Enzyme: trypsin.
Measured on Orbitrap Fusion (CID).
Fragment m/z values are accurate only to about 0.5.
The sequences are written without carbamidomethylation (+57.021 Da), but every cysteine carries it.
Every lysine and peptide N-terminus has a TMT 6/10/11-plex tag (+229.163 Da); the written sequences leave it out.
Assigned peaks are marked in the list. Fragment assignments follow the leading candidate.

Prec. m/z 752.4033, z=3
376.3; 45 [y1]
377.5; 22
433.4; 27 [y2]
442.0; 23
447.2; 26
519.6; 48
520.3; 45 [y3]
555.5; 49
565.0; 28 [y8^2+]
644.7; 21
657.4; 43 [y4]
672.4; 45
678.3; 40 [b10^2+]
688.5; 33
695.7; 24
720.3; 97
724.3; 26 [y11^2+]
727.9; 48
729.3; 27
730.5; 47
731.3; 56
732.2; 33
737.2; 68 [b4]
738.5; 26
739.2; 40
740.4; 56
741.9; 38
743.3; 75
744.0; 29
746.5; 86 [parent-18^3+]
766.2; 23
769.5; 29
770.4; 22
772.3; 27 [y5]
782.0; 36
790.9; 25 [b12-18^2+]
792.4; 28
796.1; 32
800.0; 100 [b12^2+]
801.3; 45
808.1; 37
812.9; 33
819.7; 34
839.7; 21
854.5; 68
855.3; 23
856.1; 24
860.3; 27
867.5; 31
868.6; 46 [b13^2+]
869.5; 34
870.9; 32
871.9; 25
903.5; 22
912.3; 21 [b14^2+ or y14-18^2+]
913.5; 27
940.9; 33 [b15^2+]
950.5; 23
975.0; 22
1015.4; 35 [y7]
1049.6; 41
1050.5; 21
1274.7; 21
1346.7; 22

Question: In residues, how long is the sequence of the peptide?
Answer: A total of 16 residues.

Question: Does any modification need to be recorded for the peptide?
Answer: No.

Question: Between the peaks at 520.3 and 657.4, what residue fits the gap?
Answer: Difference 137.1, in line with histidine (H) (residue mass 137.1).

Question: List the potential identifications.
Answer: AIWHAFTALDQDHSGK
Conf.: 99%
Other candidates: none

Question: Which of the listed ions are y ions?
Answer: y1, y2, y3, y4, y5, y7, y8 and y11.